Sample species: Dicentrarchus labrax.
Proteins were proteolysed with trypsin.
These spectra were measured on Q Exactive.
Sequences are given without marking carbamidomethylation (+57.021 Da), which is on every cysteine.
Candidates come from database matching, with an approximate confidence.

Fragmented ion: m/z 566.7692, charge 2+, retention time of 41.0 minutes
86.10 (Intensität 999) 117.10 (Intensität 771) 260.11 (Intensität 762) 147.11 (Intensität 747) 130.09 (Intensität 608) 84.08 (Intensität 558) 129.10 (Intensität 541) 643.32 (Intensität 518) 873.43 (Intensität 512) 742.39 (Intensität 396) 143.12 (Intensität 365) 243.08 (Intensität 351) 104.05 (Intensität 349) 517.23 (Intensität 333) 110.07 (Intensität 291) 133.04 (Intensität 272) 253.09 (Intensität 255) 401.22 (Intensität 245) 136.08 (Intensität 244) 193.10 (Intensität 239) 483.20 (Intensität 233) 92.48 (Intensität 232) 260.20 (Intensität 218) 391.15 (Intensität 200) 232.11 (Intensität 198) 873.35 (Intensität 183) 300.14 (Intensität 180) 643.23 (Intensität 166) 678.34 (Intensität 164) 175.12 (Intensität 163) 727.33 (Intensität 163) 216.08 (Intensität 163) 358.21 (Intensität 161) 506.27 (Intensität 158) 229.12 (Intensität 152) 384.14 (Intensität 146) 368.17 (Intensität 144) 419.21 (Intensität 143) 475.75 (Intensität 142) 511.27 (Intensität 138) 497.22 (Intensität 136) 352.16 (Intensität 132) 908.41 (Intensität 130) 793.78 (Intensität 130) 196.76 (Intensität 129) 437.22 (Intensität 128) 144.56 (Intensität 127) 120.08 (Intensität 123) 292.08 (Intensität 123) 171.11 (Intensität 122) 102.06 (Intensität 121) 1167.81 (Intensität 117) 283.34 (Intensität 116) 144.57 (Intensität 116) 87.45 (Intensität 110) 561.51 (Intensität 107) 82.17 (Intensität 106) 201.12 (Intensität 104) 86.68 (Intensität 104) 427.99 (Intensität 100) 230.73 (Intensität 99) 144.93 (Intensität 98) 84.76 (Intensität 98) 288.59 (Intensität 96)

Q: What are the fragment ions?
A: imm. K-NH3 at 84.08 | imm. L/I at 86.10 | imm. M at 104.05 | imm. H at 110.07 | y1-H2O at 129.10 | y1-NH3 at 130.09 | imm. C(cam) at 133.04 | y1 at 147.11 | a2 at 232.11 | int. HD at 253.09 | b2 at 260.11 | y2 at 260.20 | int. CM at 292.08 | int. VHD at 352.16 | int. MVH at 368.17 | int. HDM at 384.14 | b3 at 391.15 | y7^2+ at 437.22 | int. MVHD at 483.20 | int. HDML at 497.22 | y4 at 506.27 | y8^2+ at 517.23 | y5 at 643.32 | y6 at 742.39 | b7 at 873.35 | y7 at 873.43

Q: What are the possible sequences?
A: {"VCMVHDMLK": "confident"}

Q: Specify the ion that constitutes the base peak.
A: It is imm. L/I at m/z 86.10: the immonium ion of leucine or isoleucine.

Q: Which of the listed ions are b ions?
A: b2, b3 and b7.